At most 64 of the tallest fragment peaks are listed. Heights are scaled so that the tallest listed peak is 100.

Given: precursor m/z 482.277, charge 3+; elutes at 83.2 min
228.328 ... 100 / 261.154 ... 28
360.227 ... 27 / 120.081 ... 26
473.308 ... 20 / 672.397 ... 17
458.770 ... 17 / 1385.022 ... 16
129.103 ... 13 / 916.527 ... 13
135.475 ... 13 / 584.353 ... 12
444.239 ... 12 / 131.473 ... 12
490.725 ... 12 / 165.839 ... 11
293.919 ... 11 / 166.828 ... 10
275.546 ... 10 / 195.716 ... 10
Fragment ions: 261.154 -> y3, 360.227 -> y4, 473.308 -> y5, 672.397 -> y7, 916.527 -> y9, 458.770 -> y9++, 129.103 -> y1-H2O, 120.081 -> imm(F)
Candidate: TSIVGAPFAQIVGGK
Certainty: 90%
Calculated monoisotopic mass: 1443.8086 Da
Backbone bonds with an ion: 5 of 14
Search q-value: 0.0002
Measured neutral mass: 1443.809 Da
Residues the ladder does not order: T1-A6, P7-F8, A9-Q10, G13-K15

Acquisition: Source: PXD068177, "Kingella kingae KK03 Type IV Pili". The sample material stems from Kingella kingae PYKK081. Recorded for this sample: strain: KK03; genotype: wild type; material: purified type IV pili; medium: chocolate agar. The proteins were cleaved with trypsin. Instrument for these spectra: Orbitrap Exploris 480.